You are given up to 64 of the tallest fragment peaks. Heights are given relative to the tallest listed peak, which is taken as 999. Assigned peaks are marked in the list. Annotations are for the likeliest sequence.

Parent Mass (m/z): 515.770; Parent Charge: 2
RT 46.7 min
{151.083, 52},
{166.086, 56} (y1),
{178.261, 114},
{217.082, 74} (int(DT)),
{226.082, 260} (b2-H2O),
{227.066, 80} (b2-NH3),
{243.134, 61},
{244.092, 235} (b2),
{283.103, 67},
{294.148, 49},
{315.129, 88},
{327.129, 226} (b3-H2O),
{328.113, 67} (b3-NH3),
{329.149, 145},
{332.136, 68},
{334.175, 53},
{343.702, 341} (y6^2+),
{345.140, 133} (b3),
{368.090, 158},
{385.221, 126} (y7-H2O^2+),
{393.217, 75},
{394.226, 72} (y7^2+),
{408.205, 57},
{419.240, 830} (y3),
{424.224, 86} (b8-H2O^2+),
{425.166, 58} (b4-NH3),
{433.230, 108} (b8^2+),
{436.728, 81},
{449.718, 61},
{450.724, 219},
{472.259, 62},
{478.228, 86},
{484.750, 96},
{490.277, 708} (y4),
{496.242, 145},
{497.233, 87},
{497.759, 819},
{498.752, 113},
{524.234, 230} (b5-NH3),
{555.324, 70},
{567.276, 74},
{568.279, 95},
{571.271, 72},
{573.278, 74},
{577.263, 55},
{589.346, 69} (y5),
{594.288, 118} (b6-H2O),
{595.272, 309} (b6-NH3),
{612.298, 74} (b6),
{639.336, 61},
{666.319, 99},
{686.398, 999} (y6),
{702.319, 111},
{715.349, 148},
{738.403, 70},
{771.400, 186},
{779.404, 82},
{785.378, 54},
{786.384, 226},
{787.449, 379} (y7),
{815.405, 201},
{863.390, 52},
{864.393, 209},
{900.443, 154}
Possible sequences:
  QDTPVAPRF: firm
Modified residues: none
Elemental formula: C46H71N13O14
Monoisotopic mass: 1029.5243 Da
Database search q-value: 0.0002
Order taken from the database: Q1-D2, P7-R8
Another precursor seems to contribute: NEAFGDTKF [z=2] - b3 = 315.129; y5 = 567.276; y7 = 785.378; b8 = 863.390

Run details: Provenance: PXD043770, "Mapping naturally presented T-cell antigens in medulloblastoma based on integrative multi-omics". The biological material was derived from Homo sapiens. Recorded for this sample: material: brain tumor tissue; clinical group: medulloblastoma; extract: HLA class I immunoprecipitation (W6/32). Sample preparation did not include digestion with a protease. Acquired on Orbitrap Fusion Lumos with CID.